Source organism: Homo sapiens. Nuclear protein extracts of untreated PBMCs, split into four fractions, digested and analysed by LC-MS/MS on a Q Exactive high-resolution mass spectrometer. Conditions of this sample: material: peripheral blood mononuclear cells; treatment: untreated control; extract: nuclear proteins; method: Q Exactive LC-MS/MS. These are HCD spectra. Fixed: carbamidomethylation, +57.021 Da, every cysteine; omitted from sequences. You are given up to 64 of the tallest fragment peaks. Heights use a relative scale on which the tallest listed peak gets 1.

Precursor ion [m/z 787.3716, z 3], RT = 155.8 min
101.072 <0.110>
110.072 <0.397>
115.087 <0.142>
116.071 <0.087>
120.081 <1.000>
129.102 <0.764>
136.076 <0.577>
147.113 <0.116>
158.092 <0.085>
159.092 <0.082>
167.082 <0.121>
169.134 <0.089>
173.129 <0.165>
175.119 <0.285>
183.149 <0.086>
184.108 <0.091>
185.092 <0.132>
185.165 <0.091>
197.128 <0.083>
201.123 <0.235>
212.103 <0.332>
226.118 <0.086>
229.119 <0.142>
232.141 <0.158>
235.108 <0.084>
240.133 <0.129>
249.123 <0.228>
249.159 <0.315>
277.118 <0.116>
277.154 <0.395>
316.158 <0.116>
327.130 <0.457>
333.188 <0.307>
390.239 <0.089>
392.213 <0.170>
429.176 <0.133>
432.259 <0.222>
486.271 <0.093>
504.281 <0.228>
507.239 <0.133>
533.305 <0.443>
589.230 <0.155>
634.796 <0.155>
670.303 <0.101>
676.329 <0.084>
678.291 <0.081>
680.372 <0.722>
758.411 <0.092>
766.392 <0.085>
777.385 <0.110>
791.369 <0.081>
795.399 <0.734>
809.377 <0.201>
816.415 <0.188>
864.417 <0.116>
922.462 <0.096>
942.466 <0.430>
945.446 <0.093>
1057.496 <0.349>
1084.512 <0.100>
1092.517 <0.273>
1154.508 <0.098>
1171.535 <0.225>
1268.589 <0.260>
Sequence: FEKVGDTSLDPNDFDFTVTGR
Confidence: very strong, 99%
Modifications: none
Theoretical neutral mass: 2359.0968 Da
Precursor mass error: -1.6 ppm
Explained intensity: 59%
Taxon: Homo sapiens
Precursor neutral mass: 2359.093 Da
Stretches of unproven order: F1-E2, K3-V4, G5-D6, L9-D10
Peaks accounted for:
175.119 y1
232.141 y2
333.188 y3
432.259 y4
533.305 y5
680.372 y6
795.399 y7
942.466 y8
1057.496 y9
1171.535 y10
1268.589 y11
634.796 y11++
277.118 b2
504.281 b4
676.329 b6
777.385 b7
864.417 b8
1092.517 b10
158.092 y1-NH3
316.158 y3-NH3
1154.508 y10-NH3
486.271 b4-H2O
249.123 a2
173.129 int SL-CO
184.108 int PN-CO
201.123 int SL
212.103 int PN
229.119 int LD
327.130 int DPN
120.081 immonium F